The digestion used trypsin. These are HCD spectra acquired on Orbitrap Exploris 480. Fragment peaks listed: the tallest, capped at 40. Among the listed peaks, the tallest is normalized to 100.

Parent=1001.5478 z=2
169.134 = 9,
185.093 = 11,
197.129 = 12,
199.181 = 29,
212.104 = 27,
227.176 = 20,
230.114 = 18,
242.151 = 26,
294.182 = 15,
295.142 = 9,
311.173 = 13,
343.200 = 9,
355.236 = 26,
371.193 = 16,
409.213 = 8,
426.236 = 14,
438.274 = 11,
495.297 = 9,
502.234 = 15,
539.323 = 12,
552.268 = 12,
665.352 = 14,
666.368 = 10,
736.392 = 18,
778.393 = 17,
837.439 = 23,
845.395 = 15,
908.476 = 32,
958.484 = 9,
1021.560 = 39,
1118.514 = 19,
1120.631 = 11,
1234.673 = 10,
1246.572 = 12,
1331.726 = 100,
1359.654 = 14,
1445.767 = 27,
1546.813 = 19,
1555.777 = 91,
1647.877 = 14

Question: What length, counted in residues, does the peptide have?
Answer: It has 18 residues.

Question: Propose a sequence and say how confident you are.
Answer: LLQTTNPNVLATALEEFK 99%

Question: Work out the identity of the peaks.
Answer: y2+ (294.18), y4+ (552.27), y5+ (665.35), y6+ (736.39), y7+ (837.44), y8+ (908.48), y9+ (1021.56), y10+ (1120.63), y11+ (1234.67), y12+ (1331.73), y12++ (666.37), y13+ (1445.77), y14+ (1546.81), y15+ (1647.88), b2+ (227.18), b3+ (355.24), b4-H2O+ (438.27), b5-H2O+ (539.32), a2+ (199.18), int(NP) (212.10), int(QT) (230.11), int(LQ) (242.15), int(PNV) (311.17), int(LQT) (343.20), int(PNVLA) (495.30)